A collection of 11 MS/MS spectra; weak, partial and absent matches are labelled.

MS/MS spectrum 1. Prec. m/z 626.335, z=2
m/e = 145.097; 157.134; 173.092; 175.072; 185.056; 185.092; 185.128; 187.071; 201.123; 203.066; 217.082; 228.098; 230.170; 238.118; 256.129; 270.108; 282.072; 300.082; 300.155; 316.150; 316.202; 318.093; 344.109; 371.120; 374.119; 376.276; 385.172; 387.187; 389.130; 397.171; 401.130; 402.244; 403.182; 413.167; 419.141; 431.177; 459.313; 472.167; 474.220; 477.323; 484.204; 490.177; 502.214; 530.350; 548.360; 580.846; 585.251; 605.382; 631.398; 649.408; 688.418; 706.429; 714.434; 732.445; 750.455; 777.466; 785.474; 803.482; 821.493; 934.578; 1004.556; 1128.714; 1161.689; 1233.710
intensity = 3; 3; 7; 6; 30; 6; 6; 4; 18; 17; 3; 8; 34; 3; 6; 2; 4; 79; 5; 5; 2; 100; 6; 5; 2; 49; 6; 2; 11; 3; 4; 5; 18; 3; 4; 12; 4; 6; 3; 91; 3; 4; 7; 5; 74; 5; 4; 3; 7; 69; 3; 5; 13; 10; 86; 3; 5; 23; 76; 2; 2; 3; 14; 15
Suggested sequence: DSDIATTATK[+229.1629] (99%)
Calculated monoisotopic mass: 1250.6557 Da
Cleavages seen: 8 of 9
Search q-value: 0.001
Source protein: Large ribosomal subunit protein uL18 (rplR, Q99S37)
Order not fixed by the main ion series: D1-S2
Peak assignments:
- 145.097: int(AT-CO)
- 157.134: int(IA-CO)
- 173.092: int(AT)
- 175.072: a2
- 185.056: b2-H2O
- 185.128: int(IA)
- 203.066: b2
- 230.170: intact tag
- 300.082: b3-H2O
- 300.155: int(DIA)
- 316.150: int(SDI)
- 318.093: b3
- 376.276: y1
- 387.187: int(SDIA)
- 402.244: y6-H2O++
- 403.182: a4
- 413.167: b4-H2O
- 431.177: b4
- 459.313: y2-H2O
- 474.220: a5
- 477.323: y2
- 484.204: b5-H2O
- 502.214: b5
- 530.350: y3-H2O
- 548.360: y3
- 585.251: b6-H2O
- 631.398: y4-H2O
- 649.408: y4
- 732.445: y5-H2O
- 750.455: y5
- 803.482: y6-H2O
- 821.493: y6
- 934.578: y7

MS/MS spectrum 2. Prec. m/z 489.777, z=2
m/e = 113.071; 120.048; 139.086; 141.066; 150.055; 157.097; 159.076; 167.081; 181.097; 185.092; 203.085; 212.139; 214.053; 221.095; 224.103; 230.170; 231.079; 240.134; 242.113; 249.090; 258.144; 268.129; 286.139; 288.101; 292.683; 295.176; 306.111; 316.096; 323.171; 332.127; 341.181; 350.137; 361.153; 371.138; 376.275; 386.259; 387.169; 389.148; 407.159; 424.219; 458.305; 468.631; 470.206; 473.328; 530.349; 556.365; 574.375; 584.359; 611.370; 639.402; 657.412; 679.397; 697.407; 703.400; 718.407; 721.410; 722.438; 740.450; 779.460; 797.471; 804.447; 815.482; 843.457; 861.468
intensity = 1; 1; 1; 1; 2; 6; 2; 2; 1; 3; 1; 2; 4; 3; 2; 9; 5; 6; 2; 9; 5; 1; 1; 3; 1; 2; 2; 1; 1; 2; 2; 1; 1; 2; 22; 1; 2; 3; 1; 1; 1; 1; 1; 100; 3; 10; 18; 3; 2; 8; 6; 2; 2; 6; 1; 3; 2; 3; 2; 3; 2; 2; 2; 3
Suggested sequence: VGTM[+15.9949]TPK[+229.1629] (99%)
Calculated monoisotopic mass: 977.5419 Da
Cleavages seen: 5 of 6
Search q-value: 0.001
Source protein: Small ribosomal subunit protein uS12 (rpsL, P0A0G7)
Order not fixed by the main ion series: V1-G2
Peak assignments:
- 139.086: b2-H2O
- 141.066: int(GT-H2O)
- 157.097: b2
- 159.076: int(GT)
- 221.095: int(TM[+15.9949]-CO)
- 230.170: intact tag
- 231.079: int(TM[+15.9949]-H2O)
- 240.134: b3-H2O
- 249.090: int(TM[+15.9949])
- 258.144: b3
- 288.101: int(GTM[+15.9949]-H2O)
- 306.111: int(GTM[+15.9949])
- 332.127: int(TM[+15.9949]T-H2O)
- 341.181: b4-CH4SO
- 350.137: int(TM[+15.9949]T)
- 376.275: y1
- 387.169: b4-H2O
- 407.159: int(GTM[+15.9949]T)
- 473.328: y2
- 556.365: y3-H2O
- 574.375: y3
- 657.412: y4-CH4SO
- 703.400: y4-H2O
- 721.410: y4
- 804.447: y5-H2O
- 815.482: y6-CH4SO
- 861.468: y6-H2O

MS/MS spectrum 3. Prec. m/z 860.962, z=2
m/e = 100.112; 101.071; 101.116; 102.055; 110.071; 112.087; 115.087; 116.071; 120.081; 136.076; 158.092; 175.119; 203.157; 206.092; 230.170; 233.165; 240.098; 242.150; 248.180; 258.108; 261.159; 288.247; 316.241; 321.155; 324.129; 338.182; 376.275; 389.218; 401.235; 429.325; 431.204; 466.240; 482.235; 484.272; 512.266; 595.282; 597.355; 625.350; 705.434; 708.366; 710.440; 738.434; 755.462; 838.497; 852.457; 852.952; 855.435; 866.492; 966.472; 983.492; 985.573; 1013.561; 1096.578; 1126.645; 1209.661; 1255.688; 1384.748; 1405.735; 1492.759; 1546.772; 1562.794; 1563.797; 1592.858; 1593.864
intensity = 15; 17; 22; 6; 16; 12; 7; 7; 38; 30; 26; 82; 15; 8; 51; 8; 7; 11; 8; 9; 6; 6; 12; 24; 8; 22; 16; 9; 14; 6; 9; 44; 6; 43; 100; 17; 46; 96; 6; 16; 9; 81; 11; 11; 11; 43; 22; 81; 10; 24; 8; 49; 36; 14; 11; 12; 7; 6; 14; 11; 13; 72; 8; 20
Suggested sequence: [+229.1629]-D[-18.0106]GQILQFIEQYR (85%) / something else (15%)
Calculated monoisotopic mass: 1719.9147 Da
Cleavages seen: 9 of 11
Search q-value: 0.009
Source protein: Glutamate--tRNA ligase (gltX, P67021)
Order not fixed by the main ion series: D1-Q3
Peak assignments:
- 101.071: imm Q
- 102.055: imm E
- 112.087: imm R-NH3
- 120.081: imm F
- 136.076: imm Y
- 158.092: y1-NH3
- 175.119: y1
- 230.170: intact tag
- 233.165: int(FI-CO)
- 240.098: int(EQ-H2O)
- 242.150: int(QI)
- 258.108: int(EQ)
- 261.159: int(FI)
- 321.155: y2-NH3
- 338.182: y2
- 389.218: int(LQF)
- 466.240: y3
- 484.272: a3
- 512.266: b3
- 595.282: y4
- 597.355: a4
- 625.350: b4
- 708.366: y5
- 710.440: a5
- 738.434: b5
- 838.497: a6
- 852.457: prec-NH3++
- 855.435: y6
- 866.492: b6
- 966.472: y7-NH3
- 983.492: y7
- 985.573: a7
- 1013.561: b7
- 1096.578: y8
- 1126.645: b8
- 1209.661: y9
- 1255.688: b9

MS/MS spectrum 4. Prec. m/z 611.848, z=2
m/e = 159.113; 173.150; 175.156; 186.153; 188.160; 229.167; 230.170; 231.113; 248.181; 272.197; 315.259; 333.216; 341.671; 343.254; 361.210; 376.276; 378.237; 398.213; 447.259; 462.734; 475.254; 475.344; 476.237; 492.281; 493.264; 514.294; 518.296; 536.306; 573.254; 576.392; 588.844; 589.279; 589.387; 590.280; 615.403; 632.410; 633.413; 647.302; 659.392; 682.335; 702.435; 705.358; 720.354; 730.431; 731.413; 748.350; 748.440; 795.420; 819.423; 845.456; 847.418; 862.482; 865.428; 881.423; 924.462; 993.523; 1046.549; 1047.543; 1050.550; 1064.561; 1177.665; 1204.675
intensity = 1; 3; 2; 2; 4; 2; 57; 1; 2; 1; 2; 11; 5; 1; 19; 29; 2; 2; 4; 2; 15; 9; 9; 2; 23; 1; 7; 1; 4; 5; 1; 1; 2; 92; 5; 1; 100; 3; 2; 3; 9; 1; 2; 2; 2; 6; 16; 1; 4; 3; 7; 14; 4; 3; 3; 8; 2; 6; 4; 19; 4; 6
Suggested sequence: [+229.1629]-MNN[+0.9840]GTVK[+229.1629] (99%)
Calculated monoisotopic mass: 1221.6793 Da
Cleavages seen: 6 of 6
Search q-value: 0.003
Order not fixed by the main ion series: none
Peak assignments:
- 230.170: intact tag
- 333.216: a1
- 361.210: b1
- 376.276: y1
- 447.259: a2
- 475.254: b2
- 475.344: y2
- 573.254: b3-NH3
- 576.392: y3
- 590.280: b3
- 615.403: y4-H2O
- 633.413: y4
- 647.302: b4
- 720.354: a5
- 730.431: y5-H2O
- 731.413: y5-NH3
- 748.350: b5
- 748.440: y5
- 819.423: a6
- 845.456: y6-NH3
- 847.418: b6
- 862.482: y6

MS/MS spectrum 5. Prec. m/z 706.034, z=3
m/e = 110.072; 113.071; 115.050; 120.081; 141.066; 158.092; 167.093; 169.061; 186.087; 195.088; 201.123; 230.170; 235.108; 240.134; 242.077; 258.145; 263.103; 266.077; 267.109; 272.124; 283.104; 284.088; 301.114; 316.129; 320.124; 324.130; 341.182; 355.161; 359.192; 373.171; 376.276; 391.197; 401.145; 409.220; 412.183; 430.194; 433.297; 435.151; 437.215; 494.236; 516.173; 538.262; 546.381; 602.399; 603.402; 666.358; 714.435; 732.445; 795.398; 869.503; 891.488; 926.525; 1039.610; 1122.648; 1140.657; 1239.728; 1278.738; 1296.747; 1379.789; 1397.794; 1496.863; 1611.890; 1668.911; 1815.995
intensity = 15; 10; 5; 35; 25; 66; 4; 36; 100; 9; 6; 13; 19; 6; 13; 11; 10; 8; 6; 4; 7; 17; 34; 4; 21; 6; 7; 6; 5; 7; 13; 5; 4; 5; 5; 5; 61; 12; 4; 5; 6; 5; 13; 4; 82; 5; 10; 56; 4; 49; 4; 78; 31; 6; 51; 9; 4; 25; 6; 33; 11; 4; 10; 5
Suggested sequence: NADFGDVTGVTLGHEGIGK[+229.1629] (99%)
Calculated monoisotopic mass: 2115.0799 Da
Cleavages seen: 17 of 18
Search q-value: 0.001
Source protein: Alcohol dehydrogenase (adh, Q99W07)
Order not fixed by the main ion series: N1-A2
Peak assignments:
- 110.072: imm H
- 120.081: imm F
- 158.092: a2
- 167.093: int(GH-CO)
- 169.061: b2-NH3
- 186.087: b2
- 195.088: int(GH)
- 201.123: int(VT)
- 230.170: intact tag
- 235.108: int(DF-CO)
- 240.134: int(VTG-H2O)
- 258.145: int(VTG)
- 263.103: int(DF)
- 267.109: int(HE)
- 272.124: int(GDV)
- 283.104: b3-H2O
- 284.088: b3-NH3
- 301.114: b3
- 320.124: int(DFG)
- 324.130: int(GHE)
- 359.192: int(TGVT)
- 373.171: int(GDVT)
- 376.276: y1
- 409.220: int(TLGH)
- 433.297: y2
- 435.151: int(DFGD)
- 437.215: int(LGHE)
- 546.381: y3
- 603.402: y4
- 714.435: y5-H2O
- 732.445: y5
- 869.503: y6
- 926.525: y7
- 1039.610: y8
- 1122.648: y9-H2O
- 1140.657: y9
- 1239.728: y10
- 1278.738: y11-H2O
- 1296.747: y11
- 1379.789: y12-H2O
- 1397.794: y12
- 1496.863: y13
- 1611.890: y14
- 1668.911: y15
- 1815.995: y16

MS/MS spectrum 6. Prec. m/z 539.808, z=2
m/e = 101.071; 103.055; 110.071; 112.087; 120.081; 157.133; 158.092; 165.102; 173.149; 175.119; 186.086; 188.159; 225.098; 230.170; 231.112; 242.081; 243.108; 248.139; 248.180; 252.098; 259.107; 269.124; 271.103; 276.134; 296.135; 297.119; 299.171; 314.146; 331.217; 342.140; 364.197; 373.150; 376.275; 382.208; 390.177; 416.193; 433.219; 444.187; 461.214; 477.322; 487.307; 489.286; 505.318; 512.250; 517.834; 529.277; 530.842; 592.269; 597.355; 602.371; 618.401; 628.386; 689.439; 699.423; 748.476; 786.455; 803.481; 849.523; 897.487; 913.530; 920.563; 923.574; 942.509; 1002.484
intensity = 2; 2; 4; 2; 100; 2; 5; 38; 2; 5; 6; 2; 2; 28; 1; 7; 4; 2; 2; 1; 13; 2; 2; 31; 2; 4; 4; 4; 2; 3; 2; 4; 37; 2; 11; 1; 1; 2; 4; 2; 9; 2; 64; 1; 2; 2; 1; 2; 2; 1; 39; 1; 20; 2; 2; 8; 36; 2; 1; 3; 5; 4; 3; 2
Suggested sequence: FQNAIEK[+229.1629] (98%)
Calculated monoisotopic mass: 1077.6021 Da
Cleavages seen: 5 of 6
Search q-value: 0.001
Order not fixed by the main ion series: F1-Q2
Peak assignments:
- 101.071: imm Q
- 120.081: imm F
- 158.092: int(NA-CO)
- 186.086: int(NA)
- 230.170: intact tag
- 243.108: int(QN)
- 248.139: a2
- 259.107: b2-NH3
- 276.134: b2
- 299.171: int(NAI)
- 314.146: int(QNA)
- 373.150: b3-NH3
- 376.275: y1
- 390.177: b3
- 433.219: a4
- 444.187: b4-NH3
- 461.214: b4
- 487.307: y2-H2O
- 505.318: y2
- 618.401: y3
- 689.439: y4
- 786.455: y5-NH3
- 803.481: y5
- 913.530: y6-H2O

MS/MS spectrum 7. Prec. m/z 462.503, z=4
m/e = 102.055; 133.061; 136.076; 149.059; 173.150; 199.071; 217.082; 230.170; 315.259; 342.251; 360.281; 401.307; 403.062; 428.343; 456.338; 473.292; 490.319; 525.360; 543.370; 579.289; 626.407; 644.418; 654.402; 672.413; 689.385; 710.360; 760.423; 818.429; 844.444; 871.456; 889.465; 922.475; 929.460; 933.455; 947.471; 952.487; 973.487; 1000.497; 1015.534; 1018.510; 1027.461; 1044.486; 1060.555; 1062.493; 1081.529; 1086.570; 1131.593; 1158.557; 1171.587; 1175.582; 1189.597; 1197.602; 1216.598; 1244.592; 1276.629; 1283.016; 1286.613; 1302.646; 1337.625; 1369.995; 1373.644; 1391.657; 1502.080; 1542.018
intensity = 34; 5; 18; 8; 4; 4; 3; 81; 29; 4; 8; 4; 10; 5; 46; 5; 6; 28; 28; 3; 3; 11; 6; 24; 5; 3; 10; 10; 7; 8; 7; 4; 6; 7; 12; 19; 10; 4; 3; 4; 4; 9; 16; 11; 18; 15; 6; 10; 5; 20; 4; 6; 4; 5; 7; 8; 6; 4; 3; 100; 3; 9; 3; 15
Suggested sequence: [+229.1629]-LISELEEYIK[+229.1629]N with a calcium ion in place of two protons (+37.947 Da) (unlocalised) (90%)
Source protein: HTH-type transcriptional regulator SarR (sarR, Q7A2M3)
Peak assignments:
- 102.055: imm E
- 133.061: y1
- 136.076: imm Y
- 230.170: intact tag
- 315.259: a1
- 428.343: a2
- 456.338: b2
- 473.292: y2-NH3
- 490.319: y2
- 525.360: b3-H2O
- 543.370: b3
- 579.289: y7-H2O++
- 644.418: a4
- 654.402: b4-H2O
- 672.413: b4
- 952.487: b6
- 1044.486: y6-H2O
- 1062.493: y6
- 1081.529: b7
- 1158.557: y7-NH3
- 1175.582: y7
- 1216.598: a8
- 1244.592: b8
- 1286.613: y8-H2O
- 1373.644: y9-H2O
- 1391.657: y9

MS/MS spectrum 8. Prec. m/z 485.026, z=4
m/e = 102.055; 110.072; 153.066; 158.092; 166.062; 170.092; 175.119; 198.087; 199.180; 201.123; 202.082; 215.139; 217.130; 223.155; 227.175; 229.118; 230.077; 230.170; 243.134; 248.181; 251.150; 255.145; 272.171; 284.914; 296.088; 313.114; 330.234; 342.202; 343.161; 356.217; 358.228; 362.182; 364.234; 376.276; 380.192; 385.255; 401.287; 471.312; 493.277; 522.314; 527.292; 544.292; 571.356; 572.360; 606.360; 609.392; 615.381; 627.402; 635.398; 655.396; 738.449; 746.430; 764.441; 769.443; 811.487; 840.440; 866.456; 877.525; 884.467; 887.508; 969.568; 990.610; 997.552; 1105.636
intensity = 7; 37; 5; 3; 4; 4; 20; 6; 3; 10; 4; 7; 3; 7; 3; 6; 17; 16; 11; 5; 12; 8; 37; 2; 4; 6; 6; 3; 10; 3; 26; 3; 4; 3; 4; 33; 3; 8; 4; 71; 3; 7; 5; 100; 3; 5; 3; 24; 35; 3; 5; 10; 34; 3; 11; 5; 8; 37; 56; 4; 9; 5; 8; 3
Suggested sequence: [+229.1629]-QLM[+15.9949]PNDILEIHLPR isolated at M+3 (99%)
Calculated monoisotopic mass: 1933.0658 Da
Cleavages seen: 11 of 13
Order not fixed by the main ion series: M3-N5
Peak assignments:
- 102.055: imm E
- 110.072: imm H
- 158.092: y1-NH3
- 175.119: y1
- 199.180: int(IL-CO)
- 201.123: int(DI-CO)
- 202.082: int(ND-CO)
- 215.139: int(LE-CO)
- 223.155: int(IH-CO)
- 227.175: int(IL)
- 229.118: int(DI)
- 230.077: int(ND)
- 230.170: intact tag
- 243.134: int(LE)
- 251.150: int(IH)
- 255.145: y2-NH3
- 272.171: y2
- 330.234: a1
- 342.202: int(DIL)
- 343.161: int(NDI)
- 356.217: int(ILE)
- 358.228: b1
- 362.182: int(EIH-H2O)
- 364.234: int(IHL)
- 380.192: int(EIH)
- 385.255: y3
- 471.312: b2
- 493.277: int(LEIH)
- 522.314: y4
- 635.398: y5
- 746.430: y6-H2O
- 764.441: y6
- 877.525: y7
- 990.610: y8
- 1105.636: y9

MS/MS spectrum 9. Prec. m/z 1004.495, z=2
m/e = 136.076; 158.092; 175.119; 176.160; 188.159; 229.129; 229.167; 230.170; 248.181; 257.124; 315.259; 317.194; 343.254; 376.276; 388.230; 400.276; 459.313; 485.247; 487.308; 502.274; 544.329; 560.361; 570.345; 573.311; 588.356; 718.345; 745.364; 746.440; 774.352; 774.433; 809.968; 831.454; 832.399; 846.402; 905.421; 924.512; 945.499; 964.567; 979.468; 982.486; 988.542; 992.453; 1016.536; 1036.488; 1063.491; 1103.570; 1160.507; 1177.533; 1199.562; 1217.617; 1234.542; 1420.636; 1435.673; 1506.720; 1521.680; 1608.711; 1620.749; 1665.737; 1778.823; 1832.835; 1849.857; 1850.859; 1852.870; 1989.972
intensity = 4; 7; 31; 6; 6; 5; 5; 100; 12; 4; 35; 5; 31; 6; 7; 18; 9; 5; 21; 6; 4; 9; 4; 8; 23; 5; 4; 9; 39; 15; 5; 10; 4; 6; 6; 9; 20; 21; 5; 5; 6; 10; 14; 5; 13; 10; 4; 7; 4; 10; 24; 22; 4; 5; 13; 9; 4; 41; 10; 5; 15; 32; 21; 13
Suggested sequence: [+229.1629]-IGSTWGNASNW[+31.9898]ANAAAR (90%)
Calculated monoisotopic mass: 2006.9761 Da
Cleavages seen: 15 of 16
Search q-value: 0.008
Source protein: Staphylococcal secretory antigen ssaA2 (ssaA2, Q99RX4)
Order not fixed by the main ion series: none
Peak assignments:
- 158.092: y1-NH3
- 175.119: y1
- 229.129: y2-NH3
- 230.170: intact tag
- 257.124: int(ANA)
- 315.259: a1
- 317.194: y3
- 343.254: b1
- 388.230: y4
- 400.276: b2
- 459.313: a3
- 485.247: y5-NH3
- 487.308: b3
- 502.274: y5
- 560.361: a4
- 570.345: b4-H2O
- 573.311: y6
- 588.356: b4
- 746.440: a5
- 774.352: y7-NH3
- 774.433: b5
- 831.454: b6
- 905.421: y8
- 945.499: b7
- 988.542: a8
- 992.453: y9
- 1016.536: b8
- 1063.491: y10
- 1103.570: b9
- 1160.507: y11-NH3
- 1177.533: y11
- 1217.617: b10
- 1420.636: y13
- 1435.673: b11
- 1506.720: b12
- 1521.680: y14
- 1608.711: y15
- 1620.749: b13
- 1665.737: y16

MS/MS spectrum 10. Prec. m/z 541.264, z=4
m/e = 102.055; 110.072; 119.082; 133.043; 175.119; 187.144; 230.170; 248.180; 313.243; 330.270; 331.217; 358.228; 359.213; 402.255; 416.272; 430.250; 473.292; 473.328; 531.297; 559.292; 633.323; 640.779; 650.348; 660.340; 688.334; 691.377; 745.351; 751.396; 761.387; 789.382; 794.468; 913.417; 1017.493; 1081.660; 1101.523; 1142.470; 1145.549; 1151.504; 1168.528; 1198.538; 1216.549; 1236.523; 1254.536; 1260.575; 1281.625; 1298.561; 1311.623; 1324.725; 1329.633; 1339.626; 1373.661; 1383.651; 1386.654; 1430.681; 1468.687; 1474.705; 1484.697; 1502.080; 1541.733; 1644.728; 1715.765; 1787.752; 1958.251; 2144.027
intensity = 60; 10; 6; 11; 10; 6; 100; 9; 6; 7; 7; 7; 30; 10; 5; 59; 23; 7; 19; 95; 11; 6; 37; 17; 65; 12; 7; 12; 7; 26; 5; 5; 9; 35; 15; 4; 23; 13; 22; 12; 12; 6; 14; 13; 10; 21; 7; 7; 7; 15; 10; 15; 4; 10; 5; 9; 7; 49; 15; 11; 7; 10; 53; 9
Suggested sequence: none found

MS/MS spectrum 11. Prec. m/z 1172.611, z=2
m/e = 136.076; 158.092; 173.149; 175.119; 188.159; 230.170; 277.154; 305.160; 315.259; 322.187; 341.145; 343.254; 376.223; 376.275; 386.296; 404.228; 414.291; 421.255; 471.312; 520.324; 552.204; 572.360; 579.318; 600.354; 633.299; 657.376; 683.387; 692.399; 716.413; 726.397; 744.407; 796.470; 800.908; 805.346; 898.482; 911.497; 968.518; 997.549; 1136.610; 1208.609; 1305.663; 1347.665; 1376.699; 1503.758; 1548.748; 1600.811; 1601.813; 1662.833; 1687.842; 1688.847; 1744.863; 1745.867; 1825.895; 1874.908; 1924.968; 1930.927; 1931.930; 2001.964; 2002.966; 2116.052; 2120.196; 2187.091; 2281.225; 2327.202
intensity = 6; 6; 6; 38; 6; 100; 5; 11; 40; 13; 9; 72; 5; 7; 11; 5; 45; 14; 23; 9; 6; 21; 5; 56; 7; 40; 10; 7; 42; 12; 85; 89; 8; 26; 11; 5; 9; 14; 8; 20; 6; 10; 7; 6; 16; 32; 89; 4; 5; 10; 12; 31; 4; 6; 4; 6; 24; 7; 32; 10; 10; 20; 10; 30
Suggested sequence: [+229.1629]-LAGEGSPGVN[-17.0265]GGPAGDLYVVFR (70%) / something else (30%)
Peak assignments:
- 136.076: imm Y
- 158.092: y1-NH3
- 175.119: y1
- 230.170: intact tag
- 277.154: int(LY)
- 305.160: y2-NH3
- 315.259: a1
- 322.187: y2
- 341.145: int(PAGD)
- 343.254: b1
- 376.223: int(LYV)
- 386.296: a2
- 404.228: y3-NH3
- 414.291: b2
- 421.255: y3
- 471.312: b3
- 520.324: y4
- 572.360: a4
- 600.354: b4
- 657.376: b5
- 683.387: y5
- 716.413: a6
- 726.397: b6-H2O
- 744.407: b6
- 796.470: y6
- 800.908: y16++
- 898.482: b8
- 911.497: y7
- 968.518: y8
- 997.549: b9
- 1136.610: y10
- 1208.609: b12
- 1305.663: b13
- 1347.665: y13
- 1376.699: b14
- 1503.758: y15
- 1548.748: b16
- 1600.811: y16
- 1687.842: y17
- 1744.863: y18
- 1930.927: y20
- 2001.964: y21

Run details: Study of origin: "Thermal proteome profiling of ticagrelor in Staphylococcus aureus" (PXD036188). The sample comes from Staphylococcus aureus. Two-dimensional thermal proteome profiling (temperature and ticagrelor concentration) was used to find proteins whose stability or abundance changes when Staphylococcus aureus lysate or live cells are exposed to the antiplatelet drug ticagrelor. This was part of a study of drug combinations in Gram-positive bacteria, where ticagrelor synergised with cationic antibiotics. Proteolysis: trypsin. The mass spectrometer was Q Exactive.